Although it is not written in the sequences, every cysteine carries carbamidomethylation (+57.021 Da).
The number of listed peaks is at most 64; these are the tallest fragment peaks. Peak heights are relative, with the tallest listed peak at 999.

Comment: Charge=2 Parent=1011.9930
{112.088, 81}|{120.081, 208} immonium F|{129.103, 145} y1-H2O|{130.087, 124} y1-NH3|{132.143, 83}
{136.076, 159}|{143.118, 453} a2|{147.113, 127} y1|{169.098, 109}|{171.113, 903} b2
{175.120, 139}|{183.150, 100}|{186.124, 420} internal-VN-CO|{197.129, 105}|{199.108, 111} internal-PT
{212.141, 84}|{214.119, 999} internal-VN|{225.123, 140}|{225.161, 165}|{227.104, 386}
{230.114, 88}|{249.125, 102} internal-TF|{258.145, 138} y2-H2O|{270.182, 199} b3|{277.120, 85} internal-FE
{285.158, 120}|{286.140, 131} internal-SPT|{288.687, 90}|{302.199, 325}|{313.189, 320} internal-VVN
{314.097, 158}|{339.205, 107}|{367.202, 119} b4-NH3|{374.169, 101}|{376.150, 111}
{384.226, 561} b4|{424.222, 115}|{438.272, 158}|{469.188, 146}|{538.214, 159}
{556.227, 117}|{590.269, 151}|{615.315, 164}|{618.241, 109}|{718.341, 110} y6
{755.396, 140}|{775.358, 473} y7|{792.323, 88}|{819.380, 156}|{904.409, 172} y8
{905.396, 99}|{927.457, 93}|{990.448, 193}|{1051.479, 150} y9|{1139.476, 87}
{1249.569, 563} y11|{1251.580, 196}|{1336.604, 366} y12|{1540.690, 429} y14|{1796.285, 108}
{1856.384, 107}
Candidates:
1. AVVNVGFSPTFEGQENAEK | firm
Mods: none | Elemental formula: C89H135N23O31 | Error: +1.0 ppm | Matched intensity: 60% | Bonds covered: 11 of 18 | Observed mass: 2021.971 Da

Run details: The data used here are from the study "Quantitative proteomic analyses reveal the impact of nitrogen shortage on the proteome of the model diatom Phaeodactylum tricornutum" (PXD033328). The biological source of the sample is Phaeodactylum tricornutum. The sample: strain: Pt1 CCMP2561; material: cells; time: 7 days. Enzymatic digestion was performed using trypsin. The fragmentation method was HCD, and the measurements were made on Q Exactive HF.